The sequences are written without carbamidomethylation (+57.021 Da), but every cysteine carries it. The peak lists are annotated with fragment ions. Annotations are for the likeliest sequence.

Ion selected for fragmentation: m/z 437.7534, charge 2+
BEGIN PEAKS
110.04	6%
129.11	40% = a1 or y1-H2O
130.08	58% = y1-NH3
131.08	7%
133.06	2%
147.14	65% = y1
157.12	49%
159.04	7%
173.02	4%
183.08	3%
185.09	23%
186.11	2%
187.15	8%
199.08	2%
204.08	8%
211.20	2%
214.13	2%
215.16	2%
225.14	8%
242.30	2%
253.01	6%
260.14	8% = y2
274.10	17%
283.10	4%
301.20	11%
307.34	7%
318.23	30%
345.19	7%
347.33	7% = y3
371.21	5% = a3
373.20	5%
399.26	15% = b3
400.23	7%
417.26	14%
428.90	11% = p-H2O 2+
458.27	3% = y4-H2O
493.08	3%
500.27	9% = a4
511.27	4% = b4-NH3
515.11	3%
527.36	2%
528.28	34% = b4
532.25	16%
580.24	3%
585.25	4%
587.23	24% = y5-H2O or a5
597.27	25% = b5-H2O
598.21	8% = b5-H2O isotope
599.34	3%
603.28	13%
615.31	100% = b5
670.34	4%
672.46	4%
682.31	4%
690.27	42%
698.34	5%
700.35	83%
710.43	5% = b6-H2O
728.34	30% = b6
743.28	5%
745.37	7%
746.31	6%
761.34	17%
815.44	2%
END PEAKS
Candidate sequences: {"RLEESIK": "60%", "another sequence or form": "40%"}
Measured neutral mass: 873.492 Da

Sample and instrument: Protease for the digest: trypsin. Instrument for these spectra: Orbitrap Fusion Lumos. Fragment masses are of low resolution, good to about 0.5 m/z.